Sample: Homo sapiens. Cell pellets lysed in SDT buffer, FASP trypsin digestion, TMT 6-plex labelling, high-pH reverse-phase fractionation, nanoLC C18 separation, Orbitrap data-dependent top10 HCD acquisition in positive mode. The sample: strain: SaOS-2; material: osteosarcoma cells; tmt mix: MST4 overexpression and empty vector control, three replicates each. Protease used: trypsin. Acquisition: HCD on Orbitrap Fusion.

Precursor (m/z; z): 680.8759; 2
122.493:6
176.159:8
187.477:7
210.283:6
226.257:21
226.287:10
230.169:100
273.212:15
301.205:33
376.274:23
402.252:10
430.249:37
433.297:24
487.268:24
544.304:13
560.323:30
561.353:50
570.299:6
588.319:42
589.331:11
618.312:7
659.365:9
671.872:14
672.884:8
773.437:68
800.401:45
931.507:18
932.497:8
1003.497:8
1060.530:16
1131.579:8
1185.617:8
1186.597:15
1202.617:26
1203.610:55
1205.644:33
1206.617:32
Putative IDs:
1) (tmt)-AEGTPN(deam)QGK(tmt) | 99%
Chemical formula: C52[13C]8H99N13[15N]2O20
Theoretical neutral mass: 1359.7400 Da
Precursor error: -2.0 ppm
Backbone bonds with an ion: 7 of 8
From protein: Ribosome-binding protein 1 (RRBP1, Q9P2E9)
Taxon: Homo sapiens
Measured neutral mass: 1359.737 Da
Annotated peaks: tag ion 230.169, a1+ 273.212, b1+ 301.205, y1+ 376.274, a2+ 402.252, b2+ 430.249, y2+ 433.297, b3+ 487.268, a4+ 560.323, y3+ 561.353, b4-H2O+ 570.299, b4+ 588.319, y4-NH3+ 659.365, precursor-H2O++ 671.872, y5+ 773.437, b6+ 800.401, y7+ 931.507, y8+ 1060.530